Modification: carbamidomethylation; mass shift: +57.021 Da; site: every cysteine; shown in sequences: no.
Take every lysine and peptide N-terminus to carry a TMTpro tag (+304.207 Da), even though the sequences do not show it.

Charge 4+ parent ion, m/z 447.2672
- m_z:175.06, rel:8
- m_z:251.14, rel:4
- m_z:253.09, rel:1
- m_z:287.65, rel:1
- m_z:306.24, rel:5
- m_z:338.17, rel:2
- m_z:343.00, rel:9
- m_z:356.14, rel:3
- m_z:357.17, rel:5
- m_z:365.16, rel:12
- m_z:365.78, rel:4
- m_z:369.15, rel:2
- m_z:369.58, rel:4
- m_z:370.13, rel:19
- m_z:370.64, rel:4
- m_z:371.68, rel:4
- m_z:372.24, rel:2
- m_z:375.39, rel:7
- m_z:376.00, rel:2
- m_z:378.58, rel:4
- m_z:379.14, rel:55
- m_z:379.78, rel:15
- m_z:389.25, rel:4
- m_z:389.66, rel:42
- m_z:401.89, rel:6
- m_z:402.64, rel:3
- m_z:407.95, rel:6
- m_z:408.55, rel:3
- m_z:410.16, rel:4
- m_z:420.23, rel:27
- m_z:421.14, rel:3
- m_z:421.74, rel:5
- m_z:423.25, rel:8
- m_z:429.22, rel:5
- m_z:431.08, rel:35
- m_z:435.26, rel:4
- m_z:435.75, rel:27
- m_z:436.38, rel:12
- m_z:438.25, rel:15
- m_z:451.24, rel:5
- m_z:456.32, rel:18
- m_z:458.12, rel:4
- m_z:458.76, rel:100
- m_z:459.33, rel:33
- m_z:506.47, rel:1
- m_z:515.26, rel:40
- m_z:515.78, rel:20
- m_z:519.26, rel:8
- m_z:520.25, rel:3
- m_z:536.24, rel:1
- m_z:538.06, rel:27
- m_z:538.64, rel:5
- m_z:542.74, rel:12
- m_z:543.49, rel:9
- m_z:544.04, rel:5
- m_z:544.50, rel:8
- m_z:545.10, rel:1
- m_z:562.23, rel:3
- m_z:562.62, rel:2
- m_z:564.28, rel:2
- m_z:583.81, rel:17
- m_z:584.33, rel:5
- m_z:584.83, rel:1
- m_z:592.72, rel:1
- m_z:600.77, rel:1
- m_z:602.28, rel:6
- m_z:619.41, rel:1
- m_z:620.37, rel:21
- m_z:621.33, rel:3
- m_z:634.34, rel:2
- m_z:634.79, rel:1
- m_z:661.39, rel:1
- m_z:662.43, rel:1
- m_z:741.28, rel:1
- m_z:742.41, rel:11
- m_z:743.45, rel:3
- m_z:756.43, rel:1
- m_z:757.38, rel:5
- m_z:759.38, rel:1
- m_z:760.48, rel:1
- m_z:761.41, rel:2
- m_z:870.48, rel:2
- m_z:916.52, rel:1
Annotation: y1 at 175.06 | y5 2+ at 458.76 | y6 2+ at 515.26 | y7 2+ at 583.81 | y7 3+ at 389.66 | y8 2+ at 634.34 | y8 3+ at 423.25 | y9 3+ at 456.32 | b1 at 420.23 | b2 at 519.26 | b3 at 620.37 | b4 at 757.38 | b4 2+ at 379.14 | b5 2+ at 435.75 | b9 3+ at 538.06 | b3-H2O at 602.28 | b1 isotope at 421.14 | b2 isotope at 520.25 | b3 isotope at 621.33
Proposed peptide: DVTHLPPKDR (99%)
Modifications: only the fixed ones
Formula: C67[13C]14H134N18[15N]4O22
Calculated monoisotopic mass: 1785.0394 Da
Precursor error: +0.2 ppm
Bonds covered: 6 of 9
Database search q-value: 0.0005

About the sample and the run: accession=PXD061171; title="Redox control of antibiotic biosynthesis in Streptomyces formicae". The sample was sourced from Streptomyces formicae. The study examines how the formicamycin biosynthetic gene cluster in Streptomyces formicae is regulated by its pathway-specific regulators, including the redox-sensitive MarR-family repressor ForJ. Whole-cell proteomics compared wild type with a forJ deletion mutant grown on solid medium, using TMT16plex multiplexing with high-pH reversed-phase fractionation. Sample details: material: whole-cell biomass; medium: SFM agar; time: 5 days growth. Digestion was done with trypsin. Fragmentation: CID; instrument: Orbitrap Eclipse. MS2 resolution: low (0.5 m/z tolerance).